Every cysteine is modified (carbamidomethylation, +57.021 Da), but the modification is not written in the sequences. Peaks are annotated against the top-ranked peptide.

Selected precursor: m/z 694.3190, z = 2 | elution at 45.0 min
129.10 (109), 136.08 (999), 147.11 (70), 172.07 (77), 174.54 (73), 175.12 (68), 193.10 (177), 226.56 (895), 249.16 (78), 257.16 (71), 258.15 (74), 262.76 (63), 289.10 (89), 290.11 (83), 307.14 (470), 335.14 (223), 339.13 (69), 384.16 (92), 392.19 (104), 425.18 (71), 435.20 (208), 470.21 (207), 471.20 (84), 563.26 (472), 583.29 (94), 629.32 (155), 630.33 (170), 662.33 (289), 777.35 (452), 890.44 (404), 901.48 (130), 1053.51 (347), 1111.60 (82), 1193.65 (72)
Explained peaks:
ion	m/z
y1	147.11
y3	435.20
y5	563.26
y6	662.33
y7	777.35
y8	890.44
y9	1053.51
b3	172.07
b4	335.14
y1-H2O	129.10
y2-H2O	257.16
y2-NH3	258.15
a4	307.14
internal CQ	289.10
internal GYY	384.16
internal YLD	392.19
immonium Y	136.08
First choice: GGGYYLDVGACQK, probability 99%
Modified residues: only the fixed ones
Intensity explained: 64%
Cleavages seen: 8 of 12
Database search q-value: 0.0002
Observed mass: 1386.623 Da
Stretches of unproven order: G9-A10, C11-Q12

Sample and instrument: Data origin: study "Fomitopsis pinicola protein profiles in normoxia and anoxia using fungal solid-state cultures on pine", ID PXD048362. The sample is from Fomitopsis pinicola. The proteins underwent trypsin digestion. The experiment used Orbitrap Exploris 480 as its mass spectrometer.